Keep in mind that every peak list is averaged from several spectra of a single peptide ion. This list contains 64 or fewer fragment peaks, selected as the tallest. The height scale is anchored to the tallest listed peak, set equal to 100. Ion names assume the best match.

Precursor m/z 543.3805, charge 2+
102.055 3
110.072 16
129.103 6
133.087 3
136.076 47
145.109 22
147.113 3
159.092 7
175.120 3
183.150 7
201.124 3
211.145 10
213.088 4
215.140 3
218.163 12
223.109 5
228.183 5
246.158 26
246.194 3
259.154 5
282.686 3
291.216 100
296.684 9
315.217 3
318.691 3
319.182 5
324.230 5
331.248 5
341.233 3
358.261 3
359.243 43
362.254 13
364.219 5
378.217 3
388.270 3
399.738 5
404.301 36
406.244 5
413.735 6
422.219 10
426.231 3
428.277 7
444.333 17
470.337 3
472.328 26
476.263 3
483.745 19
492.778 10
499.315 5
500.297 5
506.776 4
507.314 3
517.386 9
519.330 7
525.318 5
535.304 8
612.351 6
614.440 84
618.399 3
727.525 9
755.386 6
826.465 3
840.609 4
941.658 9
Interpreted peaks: y1 +K(itraq4) = 291.216, y2 +L = 404.301, y3 +L = 517.386, y4 +P = 614.440, y5 +L = 727.525, y6 +L = 840.609, b1 +(itraq4)-T = 246.158, b2 +L = 359.243, b3 +L = 472.328, b2-18 = 341.233, a1 = 218.163, a2 = 331.248, a3 = 444.333, internal-LP-28 = 183.150, internal-LP = 211.145, internal-LLP = 324.230, tag ion = 145.109
Possible sequences: {"(itraq4)-TLLPLLK(itraq4)": "99%"}
Formula: C47[13C]6H96N10[15N]2O11 | Theoretical neutral mass: 1084.7464 Da | Bond coverage: 6 of 6 | Order not fixed by the main ion series: none

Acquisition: This one is from Plasmodium falciparum. Fragmentation = HCD.